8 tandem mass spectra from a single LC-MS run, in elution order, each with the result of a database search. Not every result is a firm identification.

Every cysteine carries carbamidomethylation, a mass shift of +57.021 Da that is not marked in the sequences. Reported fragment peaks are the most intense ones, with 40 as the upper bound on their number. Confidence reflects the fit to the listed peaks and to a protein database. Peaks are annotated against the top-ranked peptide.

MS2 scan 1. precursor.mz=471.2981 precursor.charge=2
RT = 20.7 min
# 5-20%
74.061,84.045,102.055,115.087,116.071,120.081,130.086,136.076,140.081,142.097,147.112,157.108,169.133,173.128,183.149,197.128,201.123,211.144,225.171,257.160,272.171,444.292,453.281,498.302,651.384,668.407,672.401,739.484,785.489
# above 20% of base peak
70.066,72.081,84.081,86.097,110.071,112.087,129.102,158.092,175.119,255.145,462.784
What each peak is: 175.119 y(1) +R, 444.292 y(4) +IGV, 672.401 y(6) +VE, 785.489 y(7) +L, 498.302 b(4), 668.407 b(6) +IG, 157.108 y(1)-H2O, 158.092 y(1)-NH3, 257.160 y(2)-NH3, 651.384 b(6)-NH3, 462.784 precursor-NH3++, 72.081 imm. V, 84.045 imm. E-H2O, 86.097 imm. L/I, 102.055 imm. E, 112.087 imm. R-NH3
Match: RLVEIGVR, probability 99%
Matched intensity: 49%
Residues whose order the peaks leave open: V3-E4, I5-G6

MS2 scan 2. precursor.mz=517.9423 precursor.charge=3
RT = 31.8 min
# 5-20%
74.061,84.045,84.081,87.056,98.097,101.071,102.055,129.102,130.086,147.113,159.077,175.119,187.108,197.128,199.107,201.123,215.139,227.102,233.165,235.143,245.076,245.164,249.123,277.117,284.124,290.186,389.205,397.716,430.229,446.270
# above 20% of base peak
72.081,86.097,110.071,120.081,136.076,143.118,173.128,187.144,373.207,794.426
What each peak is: 175.119 y(1) +R, 446.270 y(4) +GTI, 794.426 y(7) +PNH, 397.716 y(7)++, 201.123 b(2) +SL, 389.205 y(7)-NH3++, 173.128 a(2), 72.081 imm. V, 74.061 imm. T, 84.045 imm. E-H2O, 86.097 imm. L/I, 87.056 imm. N, 102.055 imm. E, 110.071 imm. H
Match: SLTLEDVPNHGTIR, probability 90%
Matched intensity: 45%
Residues whose order the peaks leave open: S1-L2, T3-V7, P8-H10, G11-I13

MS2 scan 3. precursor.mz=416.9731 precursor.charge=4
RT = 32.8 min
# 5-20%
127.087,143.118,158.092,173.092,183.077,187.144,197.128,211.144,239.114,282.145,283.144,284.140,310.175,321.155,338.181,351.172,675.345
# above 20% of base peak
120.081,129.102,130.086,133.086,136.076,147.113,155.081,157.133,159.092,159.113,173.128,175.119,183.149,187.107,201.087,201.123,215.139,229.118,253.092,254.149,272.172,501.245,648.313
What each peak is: 147.113 y(1) +K, 310.175 y(2) +Y, 675.345 y(5) +HDL, 201.087 b(2) +EA, 129.102 y(1)-H2O, 130.086 y(1)-NH3, 183.077 b(2)-H2O, 282.145 b(3)-H2O, 173.092 a(2), 136.076 imm. Y
Match: EAVELPLTHHDLYK, probability 90%
Matched intensity: 30%
Residues whose order the peaks leave open: E1-A2, V3-H9, H10-L12

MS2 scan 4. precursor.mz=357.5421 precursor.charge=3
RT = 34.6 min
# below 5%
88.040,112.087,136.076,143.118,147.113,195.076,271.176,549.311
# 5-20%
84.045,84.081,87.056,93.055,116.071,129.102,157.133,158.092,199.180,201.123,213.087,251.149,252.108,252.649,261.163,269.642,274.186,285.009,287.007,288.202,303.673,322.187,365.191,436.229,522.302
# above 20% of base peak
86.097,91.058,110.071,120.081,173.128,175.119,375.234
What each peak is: 175.119 y(1) +R, 288.202 y(2) +I, 375.234 y(3) +S, 522.302 y(4) +F, 322.187 b(3) +ALH, 436.229 b(4) +N, 549.311 b(5) +L, 158.092 y(1)-NH3, 271.176 y(2)-NH3, 252.649 y(4)-H2O++, 157.133 a(2), 173.128 internal-SI-CO, 201.123 internal-SI, 251.149 internal-LH, 252.108 internal-HN, 365.191 internal-LHN, 86.097 imm. L/I, 87.056 imm. N, 110.071 imm. H, 112.087 imm. R-NH3, 120.081 imm. F
Match: ALHNLFSIR, probability 99%
Matched intensity: 77%
Residues whose order the peaks leave open: A1-H3

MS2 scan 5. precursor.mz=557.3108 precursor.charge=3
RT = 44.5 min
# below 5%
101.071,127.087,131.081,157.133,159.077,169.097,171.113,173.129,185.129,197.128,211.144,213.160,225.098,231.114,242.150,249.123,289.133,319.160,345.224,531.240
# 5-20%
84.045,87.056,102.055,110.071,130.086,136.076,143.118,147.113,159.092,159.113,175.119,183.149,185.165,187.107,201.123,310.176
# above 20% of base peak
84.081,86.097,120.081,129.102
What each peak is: 147.113 y(1) +K, 310.176 y(2) +Y, 213.160 b(2) +IV, 129.102 y(1)-H2O, 130.086 y(1)-NH3, 185.165 a(2), 143.118 internal-AV-CO, 171.113 internal-AV, 173.129 internal-LS-CO, 183.149 internal-PL-CO, 197.128 internal-VP, 201.123 internal-LS, 211.144 internal-PL, 225.098 internal-SH, 84.045 imm. E-H2O, 84.081 imm. K-NH3, 86.097 imm. L/I, 102.055 imm. E, 110.071 imm. H, 136.076 imm. Y
Match: IVDVPLSHISEAVYK, probability 60%

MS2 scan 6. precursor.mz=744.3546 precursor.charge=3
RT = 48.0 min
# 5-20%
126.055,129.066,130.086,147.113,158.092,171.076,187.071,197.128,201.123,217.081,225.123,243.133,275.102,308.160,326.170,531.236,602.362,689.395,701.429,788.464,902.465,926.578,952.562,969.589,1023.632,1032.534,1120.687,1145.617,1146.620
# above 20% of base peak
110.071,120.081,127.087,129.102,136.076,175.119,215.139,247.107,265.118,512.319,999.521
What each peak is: 175.119 y(1) +R, 602.362 y(6), 689.395 y(7) +S, 788.464 y(8) +V, 1032.534 y(10) +ED, 1145.617 y(11) +L, 158.092 y(1)-NH3, 275.102 b(2)-H2O, 265.118 a(2), 110.071 imm. H, 136.076 imm. Y, 1146.620 y(11) iso1
Match: EYEGLGDGQHLEDVSVSLAGR, probability 90%
Matched intensity: 37%
Residues whose order the peaks leave open: E1-H10, E12-D13, V16-G20

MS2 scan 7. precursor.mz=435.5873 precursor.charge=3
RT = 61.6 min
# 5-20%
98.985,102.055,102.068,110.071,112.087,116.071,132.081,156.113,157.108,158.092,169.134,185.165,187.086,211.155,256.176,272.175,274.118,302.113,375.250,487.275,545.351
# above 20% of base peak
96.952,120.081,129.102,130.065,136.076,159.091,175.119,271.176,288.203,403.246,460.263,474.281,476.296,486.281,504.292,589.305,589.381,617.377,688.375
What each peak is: 175.119 y(1) +R, 288.203 y(2) +L, 474.281 y(3) +W, 589.305 y(4) +D, 688.375 y(5) +V, 256.176 b(2) +RV, 403.246 b(3) +F, 504.292 b(4) +T, 617.377 b(5) +I, 157.108 y(1)-H2O, 158.092 y(1)-NH3, 271.176 y(2)-NH3, 120.081 b(2)-NH3++, 486.281 b(4)-H2O, 375.250 a(3), 476.296 a(4), 589.381 a(5), 274.118 internal-DW-CO, 302.113 internal-DW, 112.087 imm. R-NH3, 159.091 imm. W
Match: RVFTIVDWLR, probability 99%
Matched intensity: 73%
Residues whose order the peaks leave open: R1-V2

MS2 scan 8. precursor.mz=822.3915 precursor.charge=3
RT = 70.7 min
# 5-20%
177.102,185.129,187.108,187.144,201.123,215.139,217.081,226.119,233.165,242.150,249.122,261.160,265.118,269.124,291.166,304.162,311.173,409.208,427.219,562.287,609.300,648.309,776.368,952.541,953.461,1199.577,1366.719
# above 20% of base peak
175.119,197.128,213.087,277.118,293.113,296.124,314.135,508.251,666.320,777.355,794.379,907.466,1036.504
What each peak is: 175.119 y(1) +R, 304.162 y(2) +E, 226.119 y(3)++ +F, 508.251 y(4) +G, 609.300 y(5) +T, 666.320 y(6) +G, 794.379 y(7) +Q, 907.466 y(8) +L, 1036.504 y(9) +E, 1199.577 y(10) +Y, 185.129 b(2) +LA, 648.309 y(6)-H2O, 776.368 y(7)-H2O, 777.355 y(7)-NH3, 187.144 internal-TL-CO, 197.128 internal-TL-H2O, 213.087 internal-PD, 215.139 internal-TL, 217.081 internal-DT, 242.150 internal-LQ, 249.122 internal-EF-CO, 265.118 internal-EY-CO, 277.118 internal-EF, 293.113 internal-EY, 296.124 internal-PDT-H2O, 314.135 internal-PDT, 427.219 internal-PDTL
Match: LAPDTLYSEFEYELQGTGFER, probability 99%
Matched intensity: 81%
Residues whose order the peaks leave open: L1-A2, P3-E11

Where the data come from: Proteolysis was carried out with trypsin. Fragmentation | HCD.